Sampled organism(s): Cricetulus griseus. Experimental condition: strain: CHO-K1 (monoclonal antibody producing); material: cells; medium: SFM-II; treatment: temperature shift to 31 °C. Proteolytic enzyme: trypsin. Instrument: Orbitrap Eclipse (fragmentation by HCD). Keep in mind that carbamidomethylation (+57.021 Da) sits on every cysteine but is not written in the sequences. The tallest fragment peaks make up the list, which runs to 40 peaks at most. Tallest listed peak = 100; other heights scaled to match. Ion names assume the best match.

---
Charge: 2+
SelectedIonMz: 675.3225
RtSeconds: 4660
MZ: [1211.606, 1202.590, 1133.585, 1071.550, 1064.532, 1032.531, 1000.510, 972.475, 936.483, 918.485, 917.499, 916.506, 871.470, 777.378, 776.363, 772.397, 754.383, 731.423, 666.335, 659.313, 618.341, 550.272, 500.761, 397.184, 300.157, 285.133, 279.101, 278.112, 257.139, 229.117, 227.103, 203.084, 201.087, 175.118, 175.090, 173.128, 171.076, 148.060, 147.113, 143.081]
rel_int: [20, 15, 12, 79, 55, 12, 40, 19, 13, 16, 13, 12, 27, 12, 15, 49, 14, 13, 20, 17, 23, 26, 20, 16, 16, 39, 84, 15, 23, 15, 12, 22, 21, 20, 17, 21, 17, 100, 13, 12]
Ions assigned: y(1) 148.060; y(2) 279.101; b(6) 659.313; b(7) 772.397; b(8) 871.470; b(9) 1000.510; b(9) 2+ 500.761; b(10) 1071.550; b(11) 1202.590; b(7)-H2O 754.383; int(AM-CO) 175.090; int(EA) 201.087; int(AM) 203.084; int(VE) 229.117; int(VEA) 300.157
Call: VKEGMNIVEAME
Assignment confidence: confident
Formula: C56H96N14O20S2 | Precursor error: -4.6 ppm